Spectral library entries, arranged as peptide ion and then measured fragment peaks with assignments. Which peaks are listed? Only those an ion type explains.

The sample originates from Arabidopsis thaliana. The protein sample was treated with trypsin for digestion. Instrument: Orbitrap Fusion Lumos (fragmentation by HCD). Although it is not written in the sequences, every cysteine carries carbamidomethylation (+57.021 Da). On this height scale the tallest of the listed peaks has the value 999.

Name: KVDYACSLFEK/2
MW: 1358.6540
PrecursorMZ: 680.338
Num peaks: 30
120.081 337 immonium F
129.103 999 y1-18
130.087 142 y1-17
136.076 174 immonium Y
147.113 229 y1
173.129 64 int. SL-28
200.176 46 a2
201.124 51 int. SL
207.113 83 int. YA-28
210.161 57 b2-18
211.144 54 b2-17
228.171 77 b2
235.108 71 int. YA
258.145 189 y2-18
276.156 106 y2
343.199 92 b3
350.136 42 int. DYA
361.154 61 int. CSL
383.180 40 y6-18^2
423.225 209 y3
536.315 129 y4
783.376 137 y6
824.366 81 b7
854.411 158 y7
937.446 94 b8
1017.476 145 y8
1084.513 43 b9
1085.517 44 b9+i
1132.503 393 y9
1231.571 149 y10
Confidence: 0.99

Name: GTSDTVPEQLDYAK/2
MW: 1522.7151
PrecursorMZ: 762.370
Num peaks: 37
129.103 64 y1-18
131.082 47 a2
136.076 123 immonium Y
141.066 33 b2-18
147.113 48 y1
159.077 84 b2
175.071 36 int. SD-28
201.123 36 y2-17
203.067 40 int. SD
217.082 34 int. DT
218.150 34 y2
227.104 55 int. PE
228.098 62 b3-18
240.098 35 int. EQ-18
258.109 41 int. EQ
286.104 205 int. TSD-18
304.115 97 int. TSD
343.126 84 b4-18
355.162 193 int. PEQ
357.179 64 int. QLD
361.136 58 b4
381.215 75 y3
444.174 66 b5-18
462.185 60 b5
482.248 40 y8^2
496.243 103 y4
543.242 74 b6-18
583.278 201 int. PEQLD
609.325 68 y5
720.356 39 y6-17
737.386 70 y6
746.342 57 int. PEQLDY
866.425 36 y7
946.461 39 y8-17
963.480 999 y8
1062.551 95 y9
1163.597 37 y10
Confidence: 0.99

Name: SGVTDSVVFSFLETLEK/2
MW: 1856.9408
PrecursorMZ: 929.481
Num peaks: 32
120.081 495 immonium F
129.102 277 y1-18
147.113 194 y1
201.124 259 int. VT
215.138 104 int. TL
217.082 178 int. TD
243.134 211 int. LE
244.130 381 b3
258.145 337 y2-18
276.156 162 y2
286.106 353 int. TDS-18
304.115 205 int. TDS
327.168 283 b4-18
345.179 271 b4
389.240 190 y3
403.185 89 int. VTDS
442.194 105 b5-18
460.203 213 b5
490.287 565 y4
529.229 234 b6-18
601.317 199 y5-18
618.311 92 a7
619.334 349 y5
628.297 286 b7-18
646.304 105 b7
732.416 348 y6
879.487 313 y7
966.515 539 y8
1113.588 999 y9
1212.655 810 y10
1311.732 183 y11
1614.844 88 y14
Confidence: 0.99

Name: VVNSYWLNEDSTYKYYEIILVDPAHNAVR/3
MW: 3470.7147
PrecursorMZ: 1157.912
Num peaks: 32
110.071 32 immonium H
136.076 100 immonium Y
159.091 35 immonium W
171.149 94 a2
175.118 31 y1
199.144 77 b2
202.081 35 int. NS
298.666 15 y5^2
313.185 57 b3
347.133 26 int. NSY-18
365.143 50 int. NSY
382.207 70 b4-18
400.217 33 b4
456.177 21 int. YYE
459.265 33 y4
464.216 16 int. VNSY
545.268 38 b5-18
551.223 25 int. NSYW
590.299 16 int. PAHNAV
596.320 31 y5
747.390 53 y7-17
749.367 31 b6
764.414 999 y7
862.433 38 b7
879.442 157 y8
978.510 132 y9
1091.594 204 y10
1204.677 130 y11
1317.761 63 y12
1446.807 55 y13
1609.861 77 y14
1772.955 61 y15
Confidence: 0.99

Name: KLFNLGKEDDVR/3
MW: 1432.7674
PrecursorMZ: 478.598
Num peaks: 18
120.081 502 immonium F
175.120 192 y1
186.124 138 b3-18^2
257.162 64 y2-17
274.188 999 y2
375.204 153 int. LFN
389.213 110 y3
409.707 62 y7^2
486.271 75 b4-17
504.243 149 y4
523.271 77 y9^2
596.802 169 y10^2
633.285 374 y5
653.349 122 y11^2
761.379 249 y6
818.401 438 y7
931.483 110 y8
1045.524 113 y9
Confidence: 0.99

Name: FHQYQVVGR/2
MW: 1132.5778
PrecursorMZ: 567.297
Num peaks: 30
110.071 153 immonium H
112.087 10 immonium R-17
120.081 57 immonium F
136.075 27 immonium Y
158.091 11 y1-17
175.119 72 y1
215.113 15 y2-17
232.140 66 y2
257.139 178 a2
266.125 74 int. HQ
267.124 39 b2-18
285.134 677 b2
292.128 15 int. QY
331.209 52 y3
391.197 25 int. YQV
395.182 15 b3-18
396.167 17 b3-17
413.192 164 b3
420.186 31 int. QYQ
430.276 67 y4
493.761 337 y8^2
519.253 12 int. QYQV
541.310 12 y5-17
558.337 91 y5
558.788 15 prec-17^2
721.397 507 y6
803.381 11 b6
832.431 187 y7-17
849.455 999 y7
986.518 11 y8
Confidence: 0.99